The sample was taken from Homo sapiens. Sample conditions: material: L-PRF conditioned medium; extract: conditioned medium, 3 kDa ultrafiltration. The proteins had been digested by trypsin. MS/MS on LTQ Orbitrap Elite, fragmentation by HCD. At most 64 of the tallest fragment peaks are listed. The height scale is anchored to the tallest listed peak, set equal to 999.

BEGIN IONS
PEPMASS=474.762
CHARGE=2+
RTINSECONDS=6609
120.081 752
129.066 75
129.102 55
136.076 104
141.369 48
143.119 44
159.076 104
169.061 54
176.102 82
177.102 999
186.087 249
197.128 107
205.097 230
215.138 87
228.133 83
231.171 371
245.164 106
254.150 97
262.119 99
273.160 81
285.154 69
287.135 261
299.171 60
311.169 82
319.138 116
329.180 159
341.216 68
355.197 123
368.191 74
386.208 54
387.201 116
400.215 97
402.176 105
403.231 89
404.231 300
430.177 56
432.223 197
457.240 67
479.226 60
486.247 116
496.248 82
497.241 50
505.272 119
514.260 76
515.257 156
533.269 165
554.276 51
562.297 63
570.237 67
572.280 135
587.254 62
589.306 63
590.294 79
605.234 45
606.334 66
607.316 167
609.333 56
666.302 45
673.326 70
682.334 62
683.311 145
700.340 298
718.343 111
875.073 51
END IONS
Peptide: GFGGLTGQIV
Confidence: 99%
Could also be: none
Modified residues: none
Elemental formula: C43H69N11O13
Explained intensity: 64%
Backbone bonds with an ion: 7 of 9
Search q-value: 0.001
Protein: Proteoglycan 4 (PRG4, Q92954)
Protein positions: 1235-1244
Organism: Homo sapiens
Neutral mass: 947.509 Da
Cleavage: one end was not made by the enzyme
Order not shown by the fragments: G1-F2, I9-V10
Annotated peaks:
120.081 imm F
159.076 internal-TG
177.102 a(2)
186.087 internal-GQ
197.128 internal-LT-H2O
205.097 b(2)
215.138 internal-LT
228.133 internal-GGL
231.171 y(2)
262.119 b(3)
287.135 internal-TGQ
299.171 internal-GQI
319.138 b(4)
329.180 internal-GGLT
341.216 y(3)-H2O
400.215 internal-LTGQ
404.231 a(5)
432.223 b(5)
515.257 b(6)-H2O
533.269 b(6)
562.297 a(7)
572.280 b(7)-H2O
590.294 b(7)
700.340 b(8)-H2O
718.343 b(8)